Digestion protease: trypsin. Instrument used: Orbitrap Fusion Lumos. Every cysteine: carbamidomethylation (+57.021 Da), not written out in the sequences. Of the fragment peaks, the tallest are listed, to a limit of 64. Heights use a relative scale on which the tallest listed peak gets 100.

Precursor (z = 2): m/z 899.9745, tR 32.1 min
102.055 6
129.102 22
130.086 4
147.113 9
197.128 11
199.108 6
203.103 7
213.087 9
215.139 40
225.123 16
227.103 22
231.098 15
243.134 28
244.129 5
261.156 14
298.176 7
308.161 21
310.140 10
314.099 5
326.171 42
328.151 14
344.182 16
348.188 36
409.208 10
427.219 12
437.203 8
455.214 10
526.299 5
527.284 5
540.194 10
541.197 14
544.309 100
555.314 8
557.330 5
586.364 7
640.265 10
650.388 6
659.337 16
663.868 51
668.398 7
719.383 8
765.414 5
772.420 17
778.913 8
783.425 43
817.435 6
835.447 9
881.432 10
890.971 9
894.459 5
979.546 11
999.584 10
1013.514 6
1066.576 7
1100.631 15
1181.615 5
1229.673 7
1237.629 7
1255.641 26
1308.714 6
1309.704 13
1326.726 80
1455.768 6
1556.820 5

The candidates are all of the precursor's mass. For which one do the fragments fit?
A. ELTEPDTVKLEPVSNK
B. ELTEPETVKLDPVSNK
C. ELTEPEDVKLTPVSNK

B fits best.

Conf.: near certain, 99%
Explained peaks: 102.055 [a(1)], 129.102 [y(1)-H2O], 130.086 [y(1)-NH3], 147.113 [y(1)], 197.128 [internal PV], 199.108 [internal EP-CO], 203.103 [internal TE-CO], 213.087 [internal DP], 215.139 [a(2)], 225.123 [b(2)-H2O], 227.103 [internal EP], 231.098 [internal TE], 243.134 [b(2)], 244.129 [y(2)-NH3], 261.156 [y(2)], 310.140 [internal TEP-H2O], 326.171 [b(3)-H2O], 328.151 [internal TEP], 344.182 [b(3)], 348.188 [y(3)], 427.219 [internal PETV], 455.214 [b(4)-H2O], 526.299 [y(5)-H2O], 527.284 [y(5)-NH3], 544.309 [y(5)], 555.314 [internal PETVK], 659.337 [y(6)], 663.868 [y(12)²⁺], 668.398 [internal PETVKL], 719.383 [y(13)-H2O²⁺], 772.420 [y(7)], 778.913 [y(14)²⁺], 835.447 [y(15)²⁺], 881.432 [b(8)-H2O], 890.971 [p-H2O²⁺], 999.584 [y(9)], 1100.631 [y(10)], 1229.673 [y(11)], 1237.629 [b(11)-H2O], 1255.641 [b(11)], 1308.714 [y(12)-H2O], 1309.704 [y(12)-NH3], 1326.726 [y(12)], 1455.768 [y(13)], 1556.820 [y(14)]